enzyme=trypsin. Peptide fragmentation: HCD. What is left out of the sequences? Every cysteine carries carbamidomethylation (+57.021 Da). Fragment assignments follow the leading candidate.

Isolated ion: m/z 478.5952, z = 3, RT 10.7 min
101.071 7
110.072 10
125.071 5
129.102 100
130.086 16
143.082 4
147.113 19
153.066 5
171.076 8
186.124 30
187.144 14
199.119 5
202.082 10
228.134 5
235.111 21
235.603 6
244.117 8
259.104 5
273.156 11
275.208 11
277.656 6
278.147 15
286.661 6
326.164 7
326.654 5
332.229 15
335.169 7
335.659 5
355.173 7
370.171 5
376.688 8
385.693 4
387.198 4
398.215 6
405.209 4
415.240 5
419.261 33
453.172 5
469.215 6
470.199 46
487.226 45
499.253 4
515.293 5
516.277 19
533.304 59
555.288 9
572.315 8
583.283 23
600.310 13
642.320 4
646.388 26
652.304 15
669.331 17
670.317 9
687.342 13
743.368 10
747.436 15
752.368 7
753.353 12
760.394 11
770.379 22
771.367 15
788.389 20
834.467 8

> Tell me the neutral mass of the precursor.
(m/z − 1.00728) × 3 = 1432.764 Da.

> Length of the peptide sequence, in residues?
Length: 13 residues.

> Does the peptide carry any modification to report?
No reportable modification.

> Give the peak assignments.
  147.113 y1
  275.208 y2
  332.229 y3
  419.261 y4
  533.304 y5
  646.388 y6
  747.436 y7
  834.467 y8
  487.226 b4
  244.117 b4 2+
  600.310 b5
  687.342 b6
  788.389 b7
  129.102 y1-H2O
  130.086 y1-NH3
  515.293 y5-H2O
  516.277 y5-NH3
  355.173 b3-NH3
  469.215 b4-H2O
  470.199 b4-NH3
  235.111 b4-H2O 2+
  235.603 b4-NH3 2+
  583.283 b5-NH3
  669.331 b6-H2O
  670.317 b6-NH3
  335.169 b6-H2O 2+
  335.659 b6-NH3 2+
  770.379 b7-H2O
  771.367 b7-NH3
  385.693 b7-H2O 2+
  499.253 b9-H2O 2+
  101.071 a1
  572.315 a5
  760.394 a7
  186.124 int. GK
  202.082 int. NS
  228.134 int. LN
  259.104 int. NSG
  273.156 int. SGK
  387.198 int. NSGK

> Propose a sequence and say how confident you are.
QSRDISTLNSGKK (confident)

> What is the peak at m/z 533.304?
m/z 533.304 corresponds to y5, i.e. the last 5 residues (NSGKK), charge 1+.